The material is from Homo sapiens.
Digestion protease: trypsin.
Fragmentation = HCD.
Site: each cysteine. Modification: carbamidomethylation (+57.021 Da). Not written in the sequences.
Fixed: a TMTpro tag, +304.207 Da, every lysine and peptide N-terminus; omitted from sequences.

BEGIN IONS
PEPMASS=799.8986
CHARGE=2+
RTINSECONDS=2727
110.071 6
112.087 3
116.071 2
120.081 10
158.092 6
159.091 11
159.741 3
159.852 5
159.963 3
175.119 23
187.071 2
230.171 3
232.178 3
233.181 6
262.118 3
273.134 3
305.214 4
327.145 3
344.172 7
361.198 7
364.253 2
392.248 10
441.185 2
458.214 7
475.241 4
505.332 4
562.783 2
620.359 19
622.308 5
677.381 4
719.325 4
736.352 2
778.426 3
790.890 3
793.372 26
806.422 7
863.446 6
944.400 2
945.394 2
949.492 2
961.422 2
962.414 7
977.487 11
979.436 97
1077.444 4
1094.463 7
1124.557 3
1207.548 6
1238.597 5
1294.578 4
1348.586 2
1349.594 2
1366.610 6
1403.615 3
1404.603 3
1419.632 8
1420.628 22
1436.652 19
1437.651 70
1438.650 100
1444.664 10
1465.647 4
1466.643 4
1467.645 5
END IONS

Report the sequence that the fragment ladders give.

The precursor at m/z 799.8986, charge 2+, has a neutral mass of 1597.783 Da.

The y ladder begins at 19.018 (water plus a proton) and is read from the C-terminus:
y1 175.119: +156.101 = R
y2 361.198: +186.079 = W
y3 475.241: +114.043 = N
y4 622.308: +147.067 = F
y5 736.352: +114.044 = N
y6 793.372: +57.020 = G
y ion 979.436: +186.064 = a gap consistent with W, or A + D, or E + G
y ion 1094.463: +115.027 = D
y ion 1207.548: +113.085 = L/I
From the end of the y ladder to the whole peptide (MH+): 391.24 = S with the terminal +304.21

b ions read from the N-terminal end; the starting point is a proton (1.007):
b1 392.248: +391.241 = S with the terminal +304.21
b2 505.332: +113.084 = L/I
b3 620.359: +115.027 = D
b4 677.381: +57.022 = G
b5 806.422: +129.041 = E
b6 863.446: +57.024 = G
b7 977.487: +114.041 = N
b8 1124.557: +147.070 = F
b9 1238.597: +114.040 = N
MH+ minus water minus the last b ion: 342.18 = a gap consistent with R + W

The matching peptide is SLDGEGNFNWR; 1597.781 Da is its calculated mass. The steps do not tell L from I, so the letters chosen there are not shown by the ladders.

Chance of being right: 99%
Identified fragments: 175.119: y1+ | 361.198: y2+ | 475.241: y3+ | 622.308: y4+ | 736.352: y5+ | 793.372: y6+ | 979.436: y8+ | 1094.463: y9+ | 1207.548: y10+ | 392.248: b1+ | 505.332: b2+ | 620.359: b3+ | 677.381: b4+ | 806.422: b5+ | 863.446: b6+ | 977.487: b7+ | 1124.557: b8+ | 1238.597: b9+ | 158.092: y1-NH3+ | 344.172: y2-NH3+ | 458.214: y3-NH3+ | 719.325: y5-NH3+ | 961.422: y8-H2O+ | 962.414: y8-NH3+ | 1077.444: y9-NH3+ | 364.253: a1+ | 778.426: a5+ | 949.492: a7+ | 790.890: parent-H2O++ | 187.071: int. GE | 262.118: int. NF | 112.087: R-NH3 immonium | 120.081: F immonium | 159.091: W immonium | 305.214: tag ion